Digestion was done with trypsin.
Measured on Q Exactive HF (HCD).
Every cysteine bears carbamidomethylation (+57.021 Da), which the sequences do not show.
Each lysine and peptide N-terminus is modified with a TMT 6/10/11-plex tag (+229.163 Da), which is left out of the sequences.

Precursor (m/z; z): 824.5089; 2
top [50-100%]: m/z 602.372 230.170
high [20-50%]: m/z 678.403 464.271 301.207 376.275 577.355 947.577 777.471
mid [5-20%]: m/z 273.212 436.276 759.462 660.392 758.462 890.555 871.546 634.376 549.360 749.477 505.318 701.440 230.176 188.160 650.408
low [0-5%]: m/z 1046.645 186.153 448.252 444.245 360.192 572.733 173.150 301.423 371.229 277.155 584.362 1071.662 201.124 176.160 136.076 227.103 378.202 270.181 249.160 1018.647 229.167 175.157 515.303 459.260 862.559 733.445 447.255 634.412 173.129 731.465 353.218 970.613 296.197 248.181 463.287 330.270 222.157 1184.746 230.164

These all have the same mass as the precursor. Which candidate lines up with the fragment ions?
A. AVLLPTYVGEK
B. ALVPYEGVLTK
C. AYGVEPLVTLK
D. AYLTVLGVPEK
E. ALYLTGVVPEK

Selected: D, AYLTVLGVPEK. Count of matched b and y ions: 3 for A, 2 for B, 4 for C, 18 for D and 9 for E.

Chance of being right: 0.99
Interpreted peaks: y3+ = 602.37 | tag ion = 230.17 | b4+ = 678.40 | b2+ = 464.27 | b1+ = 301.21 | y1+ = 376.28 | b3+ = 577.36 | b7+ = 947.58 | b5+ = 777.47 | a1+ = 273.21 | y6++ = 436.28 | b5-H2O+ = 759.46 | b4-H2O+ = 660.39 | y5+ = 758.46 | b6+ = 890.56 | y6+ = 871.55 | a3+ = 549.36 | a5+ = 749.48 | y2+ = 505.32 | y4+ = 701.44 | a4+ = 650.41 | b8+ = 1046.65 | internal-YLT-H2O = 360.19 | internal-TVLG = 371.23 | internal-YL = 277.16 | y3-H2O+ = 584.36 | y8+ = 1071.66 | internal-TV = 201.12 | imm Y = 136.08 | internal-PE = 227.10 | internal-YLT = 378.20 | internal-VLG = 270.18 | internal-YL-CO = 249.16 | a8+ = 1018.65 | a6+ = 862.56 | internal-TV-CO = 173.13 | y7+ = 970.61 | y9+ = 1184.75